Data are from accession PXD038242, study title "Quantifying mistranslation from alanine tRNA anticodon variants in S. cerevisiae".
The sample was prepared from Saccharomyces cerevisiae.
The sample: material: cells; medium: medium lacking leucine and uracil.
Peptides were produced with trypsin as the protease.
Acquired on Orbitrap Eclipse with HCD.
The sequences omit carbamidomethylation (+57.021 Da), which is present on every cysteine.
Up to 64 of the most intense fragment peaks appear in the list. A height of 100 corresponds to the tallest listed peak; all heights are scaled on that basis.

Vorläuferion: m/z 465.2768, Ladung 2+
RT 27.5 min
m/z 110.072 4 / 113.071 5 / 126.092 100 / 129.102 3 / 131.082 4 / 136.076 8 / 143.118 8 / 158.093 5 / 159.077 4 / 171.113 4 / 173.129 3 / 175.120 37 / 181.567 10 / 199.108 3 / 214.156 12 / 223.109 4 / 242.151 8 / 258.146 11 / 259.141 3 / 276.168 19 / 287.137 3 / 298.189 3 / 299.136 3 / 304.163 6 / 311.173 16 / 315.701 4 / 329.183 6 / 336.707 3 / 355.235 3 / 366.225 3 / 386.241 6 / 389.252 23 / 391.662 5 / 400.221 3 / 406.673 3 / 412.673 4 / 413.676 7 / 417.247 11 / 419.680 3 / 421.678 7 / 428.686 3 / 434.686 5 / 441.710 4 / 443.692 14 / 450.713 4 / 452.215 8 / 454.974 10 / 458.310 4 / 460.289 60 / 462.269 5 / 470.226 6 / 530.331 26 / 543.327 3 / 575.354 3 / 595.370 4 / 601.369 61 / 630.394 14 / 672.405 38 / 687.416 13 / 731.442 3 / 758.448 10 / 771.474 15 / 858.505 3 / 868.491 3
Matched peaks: y1 +R (175.12); y2 +E (304.16); y3 +I (417.25); y4 +L (530.33); y5 +A (601.37); y6 +K[+42.0106] (771.47); y6²⁺ (386.24); y7 +S (858.51); b2 +AS (159.08); b3 +K[+42.0106] (329.18); b4 +A (400.22); y1-NH3 (158.09); y2-NH3 (287.14); b3-H2O (311.17); a2 (131.08); internal K[+42.0106]AL (355.24); imm. K(ac)-NH3 (126.09); imm. K(ac) (143.12)
Peptide: ASK[+42.0106]ALIER (99%)
Chemical formula: C40H72N12O13
Theoretical neutral mass: 928.5342 Da
Precursor mass error: +5.2 ppm
Intensity explained: 46%
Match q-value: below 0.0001